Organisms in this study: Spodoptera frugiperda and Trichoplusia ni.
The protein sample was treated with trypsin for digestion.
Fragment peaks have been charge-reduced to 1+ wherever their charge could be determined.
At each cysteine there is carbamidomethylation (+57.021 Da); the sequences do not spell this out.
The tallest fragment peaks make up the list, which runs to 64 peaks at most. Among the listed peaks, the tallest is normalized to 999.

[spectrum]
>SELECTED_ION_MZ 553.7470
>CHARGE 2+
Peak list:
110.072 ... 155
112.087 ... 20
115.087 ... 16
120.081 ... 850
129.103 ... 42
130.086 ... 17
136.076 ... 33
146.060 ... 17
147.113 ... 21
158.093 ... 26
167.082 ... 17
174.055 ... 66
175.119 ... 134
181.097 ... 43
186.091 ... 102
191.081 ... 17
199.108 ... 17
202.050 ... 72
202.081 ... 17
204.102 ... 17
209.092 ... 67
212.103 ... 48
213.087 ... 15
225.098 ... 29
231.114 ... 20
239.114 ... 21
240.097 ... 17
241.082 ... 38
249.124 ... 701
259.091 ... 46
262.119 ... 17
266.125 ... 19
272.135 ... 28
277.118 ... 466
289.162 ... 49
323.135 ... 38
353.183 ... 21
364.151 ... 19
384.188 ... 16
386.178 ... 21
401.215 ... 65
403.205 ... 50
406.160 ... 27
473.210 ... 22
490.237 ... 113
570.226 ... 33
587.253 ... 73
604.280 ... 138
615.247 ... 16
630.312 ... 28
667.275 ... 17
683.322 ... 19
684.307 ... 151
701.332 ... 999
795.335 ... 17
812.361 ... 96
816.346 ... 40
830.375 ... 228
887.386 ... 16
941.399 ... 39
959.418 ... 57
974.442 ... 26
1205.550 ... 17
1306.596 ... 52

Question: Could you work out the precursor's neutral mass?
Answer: 1105.479 Da; that is (m/z − 1.00728) times 2.

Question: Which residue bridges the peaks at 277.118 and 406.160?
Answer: Gap 129.042: glutamate (E), residue mass 129.043.

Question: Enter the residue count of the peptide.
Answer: The peptide is 9 residues long.

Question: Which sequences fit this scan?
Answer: FEEPNSNNR (near certain)

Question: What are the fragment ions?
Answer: 175.119 [y1], 289.162 [y2], 403.205 [y3], 490.237 [y4], 604.280 [y5], 701.332 [y6], 830.375 [y7], 959.418 [y8], 277.118 [b2], 406.160 [b3], 158.093 [y1-NH3], 272.135 [y2-NH3], 386.178 [y3-NH3], 473.210 [y4-NH3], 587.253 [y5-NH3], 683.322 [y6-H2O], 684.307 [y6-NH3], 812.361 [y7-H2O], 941.399 [y8-H2O], 249.124 [a2], 202.081 [int. NS], 212.103 [int. PN], 241.082 [int. EE-H2O], 259.091 [int. EE], 112.087 [immonium R-NH3], 120.081 [immonium F]